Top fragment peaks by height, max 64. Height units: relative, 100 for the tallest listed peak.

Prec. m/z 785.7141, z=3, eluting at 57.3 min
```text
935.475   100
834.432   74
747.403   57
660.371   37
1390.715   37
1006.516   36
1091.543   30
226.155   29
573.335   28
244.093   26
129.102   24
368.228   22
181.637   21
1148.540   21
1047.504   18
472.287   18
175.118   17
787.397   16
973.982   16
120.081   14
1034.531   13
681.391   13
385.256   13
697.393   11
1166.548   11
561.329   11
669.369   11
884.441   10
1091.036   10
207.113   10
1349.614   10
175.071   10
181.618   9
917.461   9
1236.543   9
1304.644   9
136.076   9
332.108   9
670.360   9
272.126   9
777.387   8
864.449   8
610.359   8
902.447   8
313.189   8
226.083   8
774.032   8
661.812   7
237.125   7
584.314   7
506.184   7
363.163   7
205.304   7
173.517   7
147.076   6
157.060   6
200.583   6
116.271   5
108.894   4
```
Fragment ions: 935.475 -> y9 | 834.432 -> y8 | 747.403 -> y7 | 660.371 -> y6 | 1390.715 -> y14 | 1006.516 -> y10 | 226.155 -> int. PK | 573.335 -> y5 | 244.093 -> b3-H2O | 368.228 -> y3-NH3 | 472.287 -> y4 | 175.118 -> y1 | 973.982 -> y19++ | 120.081 -> immonium F | 385.256 -> y3 | 1091.036 -> y21++ | 1349.614 -> b13 | 175.071 -> b2 | 917.461 -> y9-H2O | 1236.543 -> b12 | 332.108 -> int. DES | 272.126 -> int. PSS | 610.359 -> int. PKPSSL | 313.189 -> int. SPK | 506.184 -> b5-H2O | 147.076 -> a2 | 157.060 -> b2-H2O
Rank 1: SSSFDESPKPSSLATSSSTSPIR [0.99]
PTMs: none
Formula: C98H159N27O40
Explained intensity: 64%
Bond coverage: 13 of 22
Neutral mass: 2354.120 Da
Residues the ladder does not order: S3-F4, D5-K9, P10-S12, P21-I22

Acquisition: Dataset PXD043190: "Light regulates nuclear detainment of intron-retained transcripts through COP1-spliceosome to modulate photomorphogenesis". Sample species: Arabidopsis thaliana. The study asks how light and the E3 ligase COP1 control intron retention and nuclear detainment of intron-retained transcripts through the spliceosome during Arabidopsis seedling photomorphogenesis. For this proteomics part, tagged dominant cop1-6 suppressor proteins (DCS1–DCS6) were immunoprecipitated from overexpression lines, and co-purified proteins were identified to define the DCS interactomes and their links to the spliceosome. Conditions of this sample: genotype: DCS3 overexpression (HA tag); treatment: immunoprecipitation bait DCS3 (HA tag). The digestion used trypsin. For these measurements the instrument was Orbitrap Fusion and fragmentation was done by HCD.